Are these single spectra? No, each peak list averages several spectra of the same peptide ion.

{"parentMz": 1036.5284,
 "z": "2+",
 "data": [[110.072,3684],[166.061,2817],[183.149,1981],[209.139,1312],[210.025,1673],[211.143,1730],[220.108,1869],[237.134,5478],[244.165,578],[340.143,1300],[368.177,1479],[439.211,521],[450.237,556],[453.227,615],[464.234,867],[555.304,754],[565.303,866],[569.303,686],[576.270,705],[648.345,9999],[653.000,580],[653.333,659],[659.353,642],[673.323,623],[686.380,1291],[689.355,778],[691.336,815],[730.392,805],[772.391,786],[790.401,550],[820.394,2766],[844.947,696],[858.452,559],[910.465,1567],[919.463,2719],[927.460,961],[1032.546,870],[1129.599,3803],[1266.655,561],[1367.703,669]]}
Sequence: VHMAHITH[+15.9949]PLVGDPVYGGR
P(correct): 55%
Lower-ranked matches: VHM[+15.9949]AHITHPLVGDPVYGGR (40%)
Species: Escherichia coli
Fragment ions for the first candidate:
110.072: imm. H
183.149: internal PL-CO
209.139: a2
211.143: internal PL
237.134: b2
340.143: internal HMA
368.177: b3
439.211: b4
453.227: internal MAHI
565.303: y11^2+
576.270: b5
648.345: y6
689.355: b6
772.391: b7-H2O
790.401: b7
820.394: y8
919.463: y9
1032.546: y10
1129.599: y11

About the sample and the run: The biological source of the sample is Escherichia coli. Fragmentation technique: HCD.